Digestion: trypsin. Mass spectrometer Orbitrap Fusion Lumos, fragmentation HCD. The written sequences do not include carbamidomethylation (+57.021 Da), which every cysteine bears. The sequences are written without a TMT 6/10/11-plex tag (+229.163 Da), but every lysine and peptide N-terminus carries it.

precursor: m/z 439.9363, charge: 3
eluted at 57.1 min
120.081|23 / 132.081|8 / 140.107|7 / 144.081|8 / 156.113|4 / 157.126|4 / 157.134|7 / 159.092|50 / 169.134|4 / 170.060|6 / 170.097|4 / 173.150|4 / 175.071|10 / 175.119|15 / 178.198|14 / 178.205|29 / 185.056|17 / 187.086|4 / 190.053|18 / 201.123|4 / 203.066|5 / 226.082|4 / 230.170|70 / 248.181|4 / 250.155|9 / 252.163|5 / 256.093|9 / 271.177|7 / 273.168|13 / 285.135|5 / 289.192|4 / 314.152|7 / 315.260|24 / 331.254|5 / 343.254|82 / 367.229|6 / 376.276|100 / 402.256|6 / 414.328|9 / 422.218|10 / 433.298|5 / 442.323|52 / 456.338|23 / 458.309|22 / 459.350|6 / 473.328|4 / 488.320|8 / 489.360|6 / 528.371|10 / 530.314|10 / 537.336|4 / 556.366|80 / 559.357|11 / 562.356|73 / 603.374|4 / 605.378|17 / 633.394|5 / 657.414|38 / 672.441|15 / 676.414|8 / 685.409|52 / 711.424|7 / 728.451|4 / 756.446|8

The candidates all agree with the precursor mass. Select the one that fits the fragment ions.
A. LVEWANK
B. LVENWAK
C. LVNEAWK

Result: C, LVNEAWK. A count of matched b and y ions gives 3 for A, 5 for B and 8 for C.

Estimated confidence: almost certain, 98%
Fragment ions:
* 159.092 = imm. W
* 230.170 = whole tag
* 273.168 = y2-NH3(2+)
* 315.260 = a1
* 343.254 = b1
* 376.276 = y1
* 414.328 = a2
* 442.323 = b2
* 528.371 = a3
* 556.366 = b3
* 562.356 = y2
* 633.394 = y3
* 657.414 = a4
* 685.409 = b4
* 728.451 = a5
* 756.446 = b5